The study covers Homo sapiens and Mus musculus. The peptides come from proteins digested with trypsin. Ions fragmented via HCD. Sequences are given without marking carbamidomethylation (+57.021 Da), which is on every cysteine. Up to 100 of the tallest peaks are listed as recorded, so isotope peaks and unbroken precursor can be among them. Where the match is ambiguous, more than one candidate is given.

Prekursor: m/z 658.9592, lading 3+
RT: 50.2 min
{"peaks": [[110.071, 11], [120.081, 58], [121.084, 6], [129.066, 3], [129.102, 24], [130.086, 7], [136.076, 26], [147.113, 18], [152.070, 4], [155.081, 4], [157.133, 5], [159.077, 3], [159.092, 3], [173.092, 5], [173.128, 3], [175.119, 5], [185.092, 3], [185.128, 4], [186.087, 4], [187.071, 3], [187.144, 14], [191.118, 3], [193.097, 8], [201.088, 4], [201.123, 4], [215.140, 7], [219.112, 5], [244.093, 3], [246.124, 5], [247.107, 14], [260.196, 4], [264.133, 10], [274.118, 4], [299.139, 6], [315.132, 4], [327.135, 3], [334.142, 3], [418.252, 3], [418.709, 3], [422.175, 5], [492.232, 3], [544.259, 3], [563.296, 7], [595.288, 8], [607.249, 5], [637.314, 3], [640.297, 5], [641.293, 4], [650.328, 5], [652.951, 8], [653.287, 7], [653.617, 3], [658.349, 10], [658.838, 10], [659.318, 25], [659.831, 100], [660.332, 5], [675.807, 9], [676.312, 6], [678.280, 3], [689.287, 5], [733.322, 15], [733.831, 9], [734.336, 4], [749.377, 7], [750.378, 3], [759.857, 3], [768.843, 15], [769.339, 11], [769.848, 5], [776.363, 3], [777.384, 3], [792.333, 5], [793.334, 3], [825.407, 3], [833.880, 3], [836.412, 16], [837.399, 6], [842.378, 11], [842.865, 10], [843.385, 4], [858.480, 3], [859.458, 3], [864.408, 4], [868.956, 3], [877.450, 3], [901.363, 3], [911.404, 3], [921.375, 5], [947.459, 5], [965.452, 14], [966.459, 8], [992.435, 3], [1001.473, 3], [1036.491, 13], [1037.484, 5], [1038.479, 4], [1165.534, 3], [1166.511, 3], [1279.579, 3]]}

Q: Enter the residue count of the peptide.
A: A total of 16 residues.

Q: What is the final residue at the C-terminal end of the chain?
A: K = lysine.

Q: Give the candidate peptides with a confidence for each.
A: QYFADANEAESWMREK (0.99)

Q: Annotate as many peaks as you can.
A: 120.08 [imm. F], 121.08 [imm. F iso1], 129.10 [y1-18], 130.09 [y1-17], 136.08 [imm. Y], 147.11 [y1], 159.08 [int AD-28], 159.09 [imm. W], 173.09 [int EA-28], 186.09 [int AN], 187.07 [int AD], 191.12 [int FA-28], 201.09 [int EA], 219.11 [int FA], 244.09 [int NE], 264.13 [a2], 274.12 [b2-18], 315.13 [int ANE], 334.14 [int FAD], 418.71 [y6(2+)], 422.18 [b3-17], 563.30 [y4], 607.25 [b5-18], 640.30 [y10(2+)], 652.95 [parent-18(3+)], 653.29 [parent-18(3+) iso1], 653.62 [parent-18(3+) iso2], 675.81 [y11(2+)], 676.31 [y11(2+) iso1], 733.32 [y12(2+)], 749.38 [y5], 750.38 [y5 iso1], 768.84 [y13(2+)], 769.34 [y13(2+) iso1], 769.85 [y13(2+) iso2], 792.33 [b7-18], 793.33 [b7-18 iso1], 836.41 [y6], 842.38 [y14(2+)], 921.38 [b8-18], 965.45 [y7], 966.46 [y7 iso1], 1036.49 [y8], 1165.53 [y9], 1279.58 [y10]

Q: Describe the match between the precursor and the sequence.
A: Theoretical m/z = 658.9599, thus error = -1.0 ppm.